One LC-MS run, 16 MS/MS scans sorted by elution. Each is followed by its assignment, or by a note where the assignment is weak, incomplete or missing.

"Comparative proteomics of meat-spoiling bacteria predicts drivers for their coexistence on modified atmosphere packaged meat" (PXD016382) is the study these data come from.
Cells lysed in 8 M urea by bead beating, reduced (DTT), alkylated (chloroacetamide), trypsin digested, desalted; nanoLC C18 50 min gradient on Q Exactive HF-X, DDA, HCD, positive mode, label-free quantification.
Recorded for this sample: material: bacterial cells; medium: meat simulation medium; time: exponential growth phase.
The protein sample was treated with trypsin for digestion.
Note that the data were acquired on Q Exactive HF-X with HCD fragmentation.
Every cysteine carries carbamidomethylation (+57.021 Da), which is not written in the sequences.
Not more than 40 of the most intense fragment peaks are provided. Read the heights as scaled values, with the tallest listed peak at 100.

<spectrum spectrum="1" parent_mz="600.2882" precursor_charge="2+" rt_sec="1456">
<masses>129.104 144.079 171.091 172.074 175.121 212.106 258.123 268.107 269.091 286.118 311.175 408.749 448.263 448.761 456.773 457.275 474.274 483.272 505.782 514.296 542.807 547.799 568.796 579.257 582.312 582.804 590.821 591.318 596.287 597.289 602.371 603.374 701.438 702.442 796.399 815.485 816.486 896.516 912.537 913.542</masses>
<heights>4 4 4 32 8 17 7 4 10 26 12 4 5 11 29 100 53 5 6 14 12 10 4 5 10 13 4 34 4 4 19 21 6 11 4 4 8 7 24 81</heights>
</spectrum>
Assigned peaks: y1 at 175.12
Rank 1: AETLDGM(+15.99)HPGR (tentative, 60%); else another sequence or form (tentative, 40%)

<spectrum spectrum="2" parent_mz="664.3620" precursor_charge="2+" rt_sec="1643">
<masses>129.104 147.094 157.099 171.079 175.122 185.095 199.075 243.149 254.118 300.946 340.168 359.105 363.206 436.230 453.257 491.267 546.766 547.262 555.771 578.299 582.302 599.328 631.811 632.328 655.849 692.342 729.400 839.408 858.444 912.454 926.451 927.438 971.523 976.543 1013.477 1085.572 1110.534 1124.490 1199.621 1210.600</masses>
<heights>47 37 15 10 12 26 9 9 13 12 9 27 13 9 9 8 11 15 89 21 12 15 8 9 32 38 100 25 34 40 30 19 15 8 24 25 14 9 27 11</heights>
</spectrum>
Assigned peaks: y1 at 175.12, y7 at 729.40, y8 at 858.44, y9 at 971.52, y10 at 1085.57, y11 at 1199.62, b2 at 243.15, b5 at 599.33, b3-NH3 at 340.17, b4-NH3 at 453.26, b5-NH3 at 582.30, p-NH3²⁺ at 655.85
Rank 1: KNNLEPVSSSPR (confident, 99%)
Modifications: none | Explained intensity: 33% | Cleavages seen: 6 of 11 | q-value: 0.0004 | Protein match: Cell envelope-related function transcriptional attenuator common domain-containing protein (CKN69_00300, A0A5F0MH90) | Protein positions: 5-16
Further peaks fit a co-eluting peptide: ESPSSFNSQTSR (2+, m/z 663.81): y3 at 363.21, y4 at 491.27, y5 at 578.30, y6 at 692.34, y7 at 839.41, y8 at 926.45, y9 at 1013.48, y10 at 1110.53

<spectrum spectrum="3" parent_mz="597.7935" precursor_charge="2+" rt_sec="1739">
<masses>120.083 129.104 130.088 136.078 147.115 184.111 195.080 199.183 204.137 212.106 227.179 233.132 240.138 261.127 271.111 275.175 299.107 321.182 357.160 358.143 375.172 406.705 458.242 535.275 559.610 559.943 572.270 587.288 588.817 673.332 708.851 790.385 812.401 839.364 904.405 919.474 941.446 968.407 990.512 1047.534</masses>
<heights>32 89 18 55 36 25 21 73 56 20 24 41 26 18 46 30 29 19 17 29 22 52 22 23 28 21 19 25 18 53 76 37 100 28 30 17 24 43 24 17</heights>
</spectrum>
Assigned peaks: y7 at 839.36, y8 at 968.41, b2 at 227.18, a2 at 199.18
Rank 1: LIESGM(+15.99)NVCR (tentative, 60%); else another sequence or form (tentative, 40%)

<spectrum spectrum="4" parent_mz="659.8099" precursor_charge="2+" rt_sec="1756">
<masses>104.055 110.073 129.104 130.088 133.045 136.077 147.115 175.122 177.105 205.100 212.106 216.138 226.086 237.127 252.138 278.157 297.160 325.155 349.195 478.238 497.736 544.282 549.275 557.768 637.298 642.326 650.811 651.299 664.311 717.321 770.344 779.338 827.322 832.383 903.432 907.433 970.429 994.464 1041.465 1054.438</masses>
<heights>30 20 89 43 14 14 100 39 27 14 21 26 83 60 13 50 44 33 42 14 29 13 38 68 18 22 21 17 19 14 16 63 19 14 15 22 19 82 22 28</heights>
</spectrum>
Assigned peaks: y1 at 147.12, y5 at 544.28, y9 at 903.43, y11²⁺ at 557.77, b2 at 205.10, y1-H2O at 129.10, y1-NH3 at 130.09, a2 at 177.11, p-H2O²⁺ at 650.81, p-NH3²⁺ at 651.30
Rank 1: GFPNASNSPQDGK (fairly confident, 90%)
Modifications: none | Explained intensity: 31% | Cleavages seen: 4 of 12 | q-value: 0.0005 | Protein match: Chitin-binding protein (CKN69_05250, A0A7Z8CZB5) | Protein positions: 66-78

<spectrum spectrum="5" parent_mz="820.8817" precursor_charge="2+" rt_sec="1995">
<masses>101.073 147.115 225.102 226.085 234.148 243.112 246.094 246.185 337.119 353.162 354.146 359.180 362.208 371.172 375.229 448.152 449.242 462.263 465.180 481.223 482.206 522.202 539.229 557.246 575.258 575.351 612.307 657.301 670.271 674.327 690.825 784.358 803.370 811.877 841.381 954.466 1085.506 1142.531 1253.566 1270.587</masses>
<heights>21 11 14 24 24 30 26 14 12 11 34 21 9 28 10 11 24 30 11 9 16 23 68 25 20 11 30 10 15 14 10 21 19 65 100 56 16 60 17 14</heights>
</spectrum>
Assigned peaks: y1 at 147.12, y2 at 234.15, y3 at 362.21, y4 at 449.24, y5 at 612.31, y7 at 784.36, y8 at 841.38, y9 at 954.47, y10 at 1085.51, y11 at 1142.53, y12 at 1270.59, b2 at 243.11, b3 at 371.17, y12-NH3 at 1253.57, y13-H2O²⁺ at 690.83, b2-H2O at 225.10, b2-NH3 at 226.09, b3-H2O at 353.16, b3-NH3 at 354.15, b4-H2O at 481.22, b4-NH3 at 482.21, b5-NH3 at 539.23, b6-NH3 at 670.27, a1 at 101.07, p-H2O²⁺ at 811.88, GMLG internal at 359.18
Rank 1: QNQQGMLGGDYSQSK (confident, 99%)
Modifications: none | Explained intensity: 76% | Cleavages seen: 12 of 14 | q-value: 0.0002

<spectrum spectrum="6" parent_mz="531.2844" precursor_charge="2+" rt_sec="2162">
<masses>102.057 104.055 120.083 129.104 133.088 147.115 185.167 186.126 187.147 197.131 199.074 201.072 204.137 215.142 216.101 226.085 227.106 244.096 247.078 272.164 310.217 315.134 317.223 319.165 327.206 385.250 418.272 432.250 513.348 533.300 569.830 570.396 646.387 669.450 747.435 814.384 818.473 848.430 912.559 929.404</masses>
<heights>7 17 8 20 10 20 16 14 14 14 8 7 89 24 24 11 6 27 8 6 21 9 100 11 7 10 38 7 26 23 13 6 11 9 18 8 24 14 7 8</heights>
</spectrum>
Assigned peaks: y1 at 147.12, y2 at 204.14, y3 at 319.17, y4 at 432.25, y5 at 533.30, y6 at 646.39, y7 at 747.44, y8 at 818.47, b2 at 244.10, b3 at 315.13, y1-H2O at 129.10, y2-H2O at 186.13, b2-H2O at 226.09, a2 at 216.10, Imm-E at 102.06
Rank 1: NEATITLDGK (confident, 99%)
Modifications: none | Explained intensity: 44% | Cleavages seen: 8 of 9 | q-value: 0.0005 | Protein match: Phosphoenolpyruvate-protein phosphotransferase (ptsP, A0A5F0N0H4) | Protein positions: 260-269

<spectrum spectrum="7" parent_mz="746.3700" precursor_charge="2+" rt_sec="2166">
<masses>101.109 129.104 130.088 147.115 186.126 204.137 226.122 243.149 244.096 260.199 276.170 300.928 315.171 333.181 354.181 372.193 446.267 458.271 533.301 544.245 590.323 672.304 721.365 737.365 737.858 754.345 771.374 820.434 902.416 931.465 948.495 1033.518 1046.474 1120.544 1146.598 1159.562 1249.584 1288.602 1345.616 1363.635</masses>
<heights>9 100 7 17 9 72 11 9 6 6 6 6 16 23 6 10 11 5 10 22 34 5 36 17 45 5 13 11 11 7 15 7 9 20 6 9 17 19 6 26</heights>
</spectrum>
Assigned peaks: y1 at 147.12, y2 at 204.14, y3 at 333.18, y4 at 446.27, y5 at 533.30, y6 at 590.32, y7 at 721.37, y8 at 820.43, y9 at 948.50, y11 at 1120.54, y12 at 1249.58, y13 at 1363.64, b2 at 243.15, b3 at 372.19, b5 at 544.25, b6 at 672.30, b7 at 771.37, b8 at 902.42, b10 at 1046.47, b11 at 1159.56, b12 at 1288.60, b13 at 1345.62, y1-H2O at 129.10, y1-NH3 at 130.09, y2-H2O at 186.13, y3-H2O at 315.17, y9-NH3 at 931.47, b2-NH3 at 226.12, b3-H2O at 354.18, b7-NH3 at 754.35, a1 at 101.11, p-H2O²⁺ at 737.37, p-NH3²⁺ at 737.86, NE internal at 244.10
Rank 1: KNEGDQVMGSLEGK (confident, 99%)
Modifications: none | Explained intensity: 95% | Cleavages seen: 12 of 13 | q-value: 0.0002 | Protein match: GMP synthase [glutamine-hydrolyzing] (guaA, A0A5F0MV55) | Protein positions: 257-270

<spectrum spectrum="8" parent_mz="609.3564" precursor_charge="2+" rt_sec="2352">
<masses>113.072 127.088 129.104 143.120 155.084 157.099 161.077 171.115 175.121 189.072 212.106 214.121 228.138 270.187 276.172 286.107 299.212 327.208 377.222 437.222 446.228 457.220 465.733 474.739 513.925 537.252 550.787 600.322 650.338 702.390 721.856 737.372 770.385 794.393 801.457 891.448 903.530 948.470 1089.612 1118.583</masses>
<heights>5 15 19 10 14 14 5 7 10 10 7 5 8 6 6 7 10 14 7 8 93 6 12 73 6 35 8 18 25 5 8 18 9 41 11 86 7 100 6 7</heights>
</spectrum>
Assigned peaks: y9 at 903.53, y10 at 1089.61
Rank 1: KWVDTGVATLK (tentative, 60%); else another sequence or form (tentative, 40%)

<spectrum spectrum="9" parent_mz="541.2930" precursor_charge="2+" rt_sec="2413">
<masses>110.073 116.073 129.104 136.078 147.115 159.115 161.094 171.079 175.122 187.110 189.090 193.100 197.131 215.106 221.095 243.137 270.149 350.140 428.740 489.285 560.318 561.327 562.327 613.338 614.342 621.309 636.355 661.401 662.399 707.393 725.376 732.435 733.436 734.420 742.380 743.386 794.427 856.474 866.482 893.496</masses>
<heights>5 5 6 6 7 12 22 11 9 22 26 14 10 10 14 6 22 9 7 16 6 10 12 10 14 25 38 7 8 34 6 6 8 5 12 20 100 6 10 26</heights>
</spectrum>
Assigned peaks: y1 at 175.12, y4 at 489.29, y5 at 636.36, y6 at 707.39, y7 at 794.43, y8 at 893.50, b2 at 189.09, b2-H2O at 171.08, b3-H2O at 270.15, a2 at 161.09, SV-CO internal at 159.12, SV internal at 187.11
Rank 1: TSVSAFSNIR (confident, 99%)
Modifications: none | Explained intensity: 56% | Cleavages seen: 6 of 9 | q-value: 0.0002 | Protein match: DNA gyrase subunit A (gyrA, A0A2R8A4Q2) | Protein positions: 626-635

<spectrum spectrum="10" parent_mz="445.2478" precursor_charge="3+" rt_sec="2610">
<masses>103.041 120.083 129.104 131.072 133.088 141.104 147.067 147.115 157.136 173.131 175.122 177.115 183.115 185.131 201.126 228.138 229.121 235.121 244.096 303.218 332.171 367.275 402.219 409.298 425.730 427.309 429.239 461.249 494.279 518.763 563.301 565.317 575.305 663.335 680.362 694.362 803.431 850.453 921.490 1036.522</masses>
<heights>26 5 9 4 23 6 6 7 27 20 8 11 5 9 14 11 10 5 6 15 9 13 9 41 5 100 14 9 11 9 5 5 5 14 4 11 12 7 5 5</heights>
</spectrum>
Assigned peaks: y1 at 175.12, y2 at 303.22, y4 at 565.32, y5 at 694.36, y7 at 850.45, y7²⁺ at 425.73, y8 at 921.49, y8²⁺ at 461.25, y9 at 1036.52, y9²⁺ at 518.76, y10²⁺ at 575.31, b2 at 185.13, a2 at 157.14, AGV internal at 228.14, DAG internal at 244.10, Imm-F at 120.08
Rank 1: ALIDAGVEFDKR (confident, 99%)
Modifications: none | Explained intensity: 27% | Cleavages seen: 8 of 11 | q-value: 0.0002 | Protein match: Dipeptidase (CKN69_10985, A0A7Z8G4U7) | Protein positions: 131-142

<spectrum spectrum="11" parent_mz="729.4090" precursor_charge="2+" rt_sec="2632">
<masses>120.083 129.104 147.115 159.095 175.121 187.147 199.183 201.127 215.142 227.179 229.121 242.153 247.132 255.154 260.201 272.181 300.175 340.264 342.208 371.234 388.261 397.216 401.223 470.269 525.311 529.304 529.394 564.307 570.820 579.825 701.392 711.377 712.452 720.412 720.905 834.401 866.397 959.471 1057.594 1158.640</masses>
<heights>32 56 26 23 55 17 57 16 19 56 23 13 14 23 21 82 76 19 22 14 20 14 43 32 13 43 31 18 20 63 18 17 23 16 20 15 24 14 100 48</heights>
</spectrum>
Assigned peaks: y1 at 147.12, y9 at 1057.59, y9²⁺ at 529.30, y10 at 1158.64, y10²⁺ at 579.83, b2 at 300.18, b3 at 401.22, y1-H2O at 129.10, y10-H2O²⁺ at 570.82, a1 at 159.10, a2 at 272.18
Rank 1: WLTPSGQWINKK (fairly confident, 90%)
Modifications: none | Explained intensity: 46% | Cleavages seen: 3 of 11 | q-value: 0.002

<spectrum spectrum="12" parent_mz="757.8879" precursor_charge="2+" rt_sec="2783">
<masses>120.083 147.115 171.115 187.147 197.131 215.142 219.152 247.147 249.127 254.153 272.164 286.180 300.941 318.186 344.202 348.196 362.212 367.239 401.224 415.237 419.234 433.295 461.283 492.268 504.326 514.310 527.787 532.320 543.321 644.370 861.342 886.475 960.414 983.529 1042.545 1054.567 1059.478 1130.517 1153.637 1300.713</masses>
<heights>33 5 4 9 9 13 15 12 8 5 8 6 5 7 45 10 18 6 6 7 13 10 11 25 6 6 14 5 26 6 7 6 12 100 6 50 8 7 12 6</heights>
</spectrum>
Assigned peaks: y1 at 147.12, y8 at 861.34, y9 at 960.41, y10 at 1059.48, y11 at 1130.52, b2 at 171.12, b3 at 272.16, b3-H2O at 254.15, b4-H2O at 367.24
Rank 1: GITLAVVCDGMGGHK (fairly confident, 90%)
Modifications: only the fixed ones | Explained intensity: 11% | Cleavages seen: 7 of 14 | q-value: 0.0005 | Protein match: protein-serine/threonine phosphatase (CKN69_10850, A0A2R8A1A0) | Protein positions: 28-42
Further peaks fit a co-eluting peptide: LTFVAPNQTPEGIK (2+, m/z 757.93): b2 at 215.14, b3 at 362.21, b4 at 461.28, b5 at 532.32, y5 at 543.32, y6 at 644.37, y8 at 886.48, y9 at 983.53, y10 at 1054.57, y11 at 1153.64, y12 at 1300.71

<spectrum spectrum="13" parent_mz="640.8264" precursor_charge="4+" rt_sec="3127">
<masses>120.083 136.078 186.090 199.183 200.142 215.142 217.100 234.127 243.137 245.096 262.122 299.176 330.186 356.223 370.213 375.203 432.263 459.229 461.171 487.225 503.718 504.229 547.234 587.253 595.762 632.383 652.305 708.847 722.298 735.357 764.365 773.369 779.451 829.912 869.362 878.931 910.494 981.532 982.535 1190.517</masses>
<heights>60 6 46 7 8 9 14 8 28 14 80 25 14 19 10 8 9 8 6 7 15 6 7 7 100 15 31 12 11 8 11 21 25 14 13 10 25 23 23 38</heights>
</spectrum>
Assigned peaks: y8 at 982.54, y12²⁺ at 735.36, y15²⁺ at 878.93, b4-H2O at 461.17, Imm-Y at 136.08
Rank 1: EAYDLLVSSINEDELDNIHDKK (tentative, 60%); else another sequence or form (tentative, 40%)

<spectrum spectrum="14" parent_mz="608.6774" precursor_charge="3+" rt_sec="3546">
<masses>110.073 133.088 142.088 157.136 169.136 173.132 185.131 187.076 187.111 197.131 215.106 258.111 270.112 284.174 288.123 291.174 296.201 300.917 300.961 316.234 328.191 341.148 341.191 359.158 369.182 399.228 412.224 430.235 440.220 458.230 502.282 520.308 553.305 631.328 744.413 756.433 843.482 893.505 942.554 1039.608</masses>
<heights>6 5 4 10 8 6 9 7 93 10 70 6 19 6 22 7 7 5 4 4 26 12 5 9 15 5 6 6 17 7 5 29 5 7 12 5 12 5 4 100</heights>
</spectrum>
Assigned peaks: y2 at 284.17, y4 at 502.28, y5 at 631.33, y6 at 744.41, y7 at 843.48, y8 at 942.55, y9 at 1039.61, y9²⁺ at 520.31, b2 at 215.11, b3 at 328.19, b4 at 399.23, a2 at 187.11, LA-CO internal at 157.14, VP-CO internal at 169.14, LA internal at 185.13, GE internal at 187.08, VP internal at 197.13, AGE internal at 258.11, GET-H2O internal at 270.11, GET internal at 288.12, VPV internal at 296.20, AGET internal at 359.16, Imm-H at 110.07
Rank 1: DVLAGETVPVVLEAFHK (confident, 99%)
Modifications: none | Explained intensity: 80% | Cleavages seen: 10 of 16 | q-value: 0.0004 | Protein match: Glutamate--tRNA ligase (gltX, A0AAW8RAL4) | Protein positions: 402-418

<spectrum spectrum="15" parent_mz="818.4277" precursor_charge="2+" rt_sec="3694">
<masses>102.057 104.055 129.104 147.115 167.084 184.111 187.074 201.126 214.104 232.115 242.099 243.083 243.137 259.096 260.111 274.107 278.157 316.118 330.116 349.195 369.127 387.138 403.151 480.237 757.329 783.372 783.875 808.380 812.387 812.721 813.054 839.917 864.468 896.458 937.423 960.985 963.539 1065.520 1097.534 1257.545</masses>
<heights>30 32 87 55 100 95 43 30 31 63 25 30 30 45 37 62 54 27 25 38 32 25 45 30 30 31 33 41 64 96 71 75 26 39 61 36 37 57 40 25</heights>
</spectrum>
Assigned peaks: y1 at 147.12, y8 at 864.47, y9 at 963.54, a2 at 201.13
Rank 1: DIDDTIVAINNAFSK (tentative, 60%); else another sequence or form (tentative, 40%)

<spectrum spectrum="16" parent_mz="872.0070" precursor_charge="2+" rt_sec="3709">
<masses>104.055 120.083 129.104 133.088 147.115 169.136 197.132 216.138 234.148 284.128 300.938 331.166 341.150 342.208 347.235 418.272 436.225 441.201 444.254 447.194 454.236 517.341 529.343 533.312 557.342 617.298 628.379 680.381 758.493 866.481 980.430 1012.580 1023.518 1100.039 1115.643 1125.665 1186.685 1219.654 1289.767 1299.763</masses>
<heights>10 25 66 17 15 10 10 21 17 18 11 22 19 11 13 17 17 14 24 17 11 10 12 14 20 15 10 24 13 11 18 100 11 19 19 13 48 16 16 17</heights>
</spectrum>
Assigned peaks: y1 at 147.12, y2 at 234.15, y3 at 347.24, y4 at 418.27, y5 at 517.34, y7 at 758.49, y10 at 1115.64, y11 at 1186.69, y12 at 1299.76, b2 at 216.14, b3 at 331.17, b4 at 444.25, b5 at 557.34, b6 at 628.38, y1-H2O at 129.10, a5 at 529.34, DLI internal at 342.21
Rank 1: SKDLIADEILQVALSK (fairly confident, 90%)
Modifications: none | Explained intensity: 45% | Cleavages seen: 11 of 15 | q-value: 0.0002 | Protein match: Coenzyme A biosynthesis bifunctional protein CoaBC (coaBC, A0AAW8RBM8) | Protein positions: 383-398